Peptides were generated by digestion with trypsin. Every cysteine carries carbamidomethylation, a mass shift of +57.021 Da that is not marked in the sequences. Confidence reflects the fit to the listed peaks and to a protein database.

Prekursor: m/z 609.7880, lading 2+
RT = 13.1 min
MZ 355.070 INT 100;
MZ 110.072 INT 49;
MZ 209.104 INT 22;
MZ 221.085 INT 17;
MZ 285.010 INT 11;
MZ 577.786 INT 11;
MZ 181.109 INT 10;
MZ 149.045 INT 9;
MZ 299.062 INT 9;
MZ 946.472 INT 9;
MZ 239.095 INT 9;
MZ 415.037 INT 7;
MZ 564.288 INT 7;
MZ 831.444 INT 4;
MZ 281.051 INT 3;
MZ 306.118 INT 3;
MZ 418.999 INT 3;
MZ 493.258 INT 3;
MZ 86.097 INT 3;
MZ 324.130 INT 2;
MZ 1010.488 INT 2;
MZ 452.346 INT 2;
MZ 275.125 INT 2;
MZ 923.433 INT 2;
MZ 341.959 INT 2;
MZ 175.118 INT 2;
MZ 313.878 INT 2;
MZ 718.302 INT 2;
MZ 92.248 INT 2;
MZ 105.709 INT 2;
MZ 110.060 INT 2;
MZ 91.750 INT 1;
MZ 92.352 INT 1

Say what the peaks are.
y1 175.118, y4 493.258, y5 564.288, y9 1010.488, b2 209.104, b3 324.130, y8-CH4SO 831.444, y9-CH4SO 946.472, b3-H2O 306.118, a2 181.109, prec-CH4SO 2+ 577.786, L/I immonium 86.097, H immonium 110.072

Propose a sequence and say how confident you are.
HADM(ox)AIAFGNR
Estimated confidence: confident, 99%
Other contenders: none